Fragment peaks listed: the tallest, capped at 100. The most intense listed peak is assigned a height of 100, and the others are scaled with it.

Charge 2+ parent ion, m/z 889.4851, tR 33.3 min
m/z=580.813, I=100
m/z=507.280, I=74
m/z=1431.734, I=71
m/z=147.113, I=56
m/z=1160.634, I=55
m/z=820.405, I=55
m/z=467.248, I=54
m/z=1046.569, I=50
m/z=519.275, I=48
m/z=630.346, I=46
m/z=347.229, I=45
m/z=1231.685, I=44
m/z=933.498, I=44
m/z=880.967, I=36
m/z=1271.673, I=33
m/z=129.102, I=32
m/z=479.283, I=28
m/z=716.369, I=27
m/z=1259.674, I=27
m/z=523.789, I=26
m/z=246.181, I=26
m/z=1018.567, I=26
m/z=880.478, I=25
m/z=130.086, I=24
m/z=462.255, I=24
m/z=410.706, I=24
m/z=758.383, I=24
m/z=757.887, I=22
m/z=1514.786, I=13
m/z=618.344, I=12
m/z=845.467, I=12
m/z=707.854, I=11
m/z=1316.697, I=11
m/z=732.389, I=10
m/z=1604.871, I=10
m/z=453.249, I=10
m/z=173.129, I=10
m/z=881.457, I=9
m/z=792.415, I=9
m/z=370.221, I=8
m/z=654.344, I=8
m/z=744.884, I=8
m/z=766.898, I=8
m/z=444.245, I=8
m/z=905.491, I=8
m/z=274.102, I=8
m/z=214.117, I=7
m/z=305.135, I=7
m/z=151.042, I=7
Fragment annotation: 147.113 y1 +K, 246.181 y2 +V, 347.229 y3 +T, 462.255 y4 +D, 519.275 y5 +G, 618.344 y6 +V, 732.389 y7 +N, 845.467 y8 +L, 1271.673 y12, 370.221 b3 +RVN, 507.280 b4 +H, 820.405 b7 +PSE, 933.498 b8 +I, 467.248 b8²⁺, 1046.569 b9 +L, 523.789 b9²⁺, 1160.634 b10 +N, 580.813 b10²⁺, 1259.674 b11 +V, 630.346 b11²⁺, 1316.697 b12 +G, 1431.734 b13 +D, 716.369 b13²⁺, 766.898 b14²⁺ +T, 129.102 y1-H2O, 130.086 y1-NH3, 444.245 y4-H2O, 707.854 b13-NH3²⁺, 1514.786 b14-H2O, 757.887 b14-H2O²⁺, 758.383 b14-NH3²⁺, 479.283 a4, 792.415 a7, 905.491 a8, 1231.685 a11, 880.478 prec-H2O²⁺, 880.967 prec-NH3²⁺, 214.117 int. VN, 274.102 int. GDT, 654.344 int. PSEILN
Interpretation: RVNHPSEILNVGDTVK (very high)
Modified residues: none; Theoretical neutral mass: 1776.9482 Da; Mass error: +4.2 ppm; Explained intensity: 92%; Bonds covered: 11 of 15; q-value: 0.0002; Observed mass: 1776.956 Da

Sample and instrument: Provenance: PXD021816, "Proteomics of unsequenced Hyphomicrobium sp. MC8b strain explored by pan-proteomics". The sample is from Hyphomicrobium sp. MC8b. Sample details: strain: MC8b; material: cells; medium: mineral minimal medium; time: exponential phase; genome: PRJEB40967. Protease used: trypsin. The experiment used Q Exactive HF as its mass spectrometer.